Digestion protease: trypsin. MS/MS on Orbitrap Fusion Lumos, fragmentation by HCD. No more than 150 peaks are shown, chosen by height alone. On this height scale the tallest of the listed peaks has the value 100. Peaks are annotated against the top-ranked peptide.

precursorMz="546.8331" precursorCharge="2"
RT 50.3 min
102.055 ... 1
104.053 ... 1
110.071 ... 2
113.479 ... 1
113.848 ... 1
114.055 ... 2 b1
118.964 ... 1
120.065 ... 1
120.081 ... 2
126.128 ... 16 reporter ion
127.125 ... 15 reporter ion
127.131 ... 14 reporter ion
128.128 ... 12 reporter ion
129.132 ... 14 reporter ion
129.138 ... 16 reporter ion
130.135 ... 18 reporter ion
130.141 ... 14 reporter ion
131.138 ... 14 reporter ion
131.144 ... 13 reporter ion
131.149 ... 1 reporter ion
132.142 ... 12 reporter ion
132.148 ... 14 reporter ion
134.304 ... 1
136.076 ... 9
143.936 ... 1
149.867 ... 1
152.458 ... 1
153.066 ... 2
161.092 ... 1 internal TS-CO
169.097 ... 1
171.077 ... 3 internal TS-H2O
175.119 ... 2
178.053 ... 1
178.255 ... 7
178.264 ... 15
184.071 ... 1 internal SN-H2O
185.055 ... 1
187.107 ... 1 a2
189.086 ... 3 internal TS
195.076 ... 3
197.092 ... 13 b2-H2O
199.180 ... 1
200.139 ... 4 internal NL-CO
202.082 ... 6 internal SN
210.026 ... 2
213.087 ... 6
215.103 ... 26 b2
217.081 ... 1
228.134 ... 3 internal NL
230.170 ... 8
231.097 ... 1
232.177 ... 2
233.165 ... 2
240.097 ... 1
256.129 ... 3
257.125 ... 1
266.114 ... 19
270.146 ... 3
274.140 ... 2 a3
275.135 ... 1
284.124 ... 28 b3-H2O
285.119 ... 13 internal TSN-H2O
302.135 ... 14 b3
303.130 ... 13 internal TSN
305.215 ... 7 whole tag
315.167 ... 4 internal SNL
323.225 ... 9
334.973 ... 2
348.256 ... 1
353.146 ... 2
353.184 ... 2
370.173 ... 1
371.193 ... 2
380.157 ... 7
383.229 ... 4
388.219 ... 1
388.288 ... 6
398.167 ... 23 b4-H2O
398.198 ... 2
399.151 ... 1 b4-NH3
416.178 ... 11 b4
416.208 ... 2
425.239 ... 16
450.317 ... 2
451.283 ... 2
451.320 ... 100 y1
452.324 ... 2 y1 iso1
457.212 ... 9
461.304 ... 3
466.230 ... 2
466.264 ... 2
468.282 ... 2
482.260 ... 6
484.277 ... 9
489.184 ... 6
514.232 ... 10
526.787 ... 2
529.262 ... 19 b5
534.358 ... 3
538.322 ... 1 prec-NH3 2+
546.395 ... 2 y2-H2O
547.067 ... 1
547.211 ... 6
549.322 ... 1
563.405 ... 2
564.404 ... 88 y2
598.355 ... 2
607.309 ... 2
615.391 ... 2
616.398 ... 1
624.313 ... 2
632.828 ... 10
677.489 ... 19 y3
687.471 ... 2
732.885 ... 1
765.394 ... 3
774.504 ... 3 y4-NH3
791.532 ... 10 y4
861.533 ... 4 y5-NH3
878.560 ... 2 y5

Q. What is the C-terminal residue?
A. Lysine, symbol K.

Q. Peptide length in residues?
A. Residue count: 7.

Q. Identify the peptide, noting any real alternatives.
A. [Acetyl]-ATSNLLK[TMTpro]
Confidence in the match: 99%

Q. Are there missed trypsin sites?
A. No.

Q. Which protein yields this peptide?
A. Cullin-5 (Cul5, Q9D5V5), residues 2 to 8.

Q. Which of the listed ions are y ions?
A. y1, y2, y3, y4 and y5.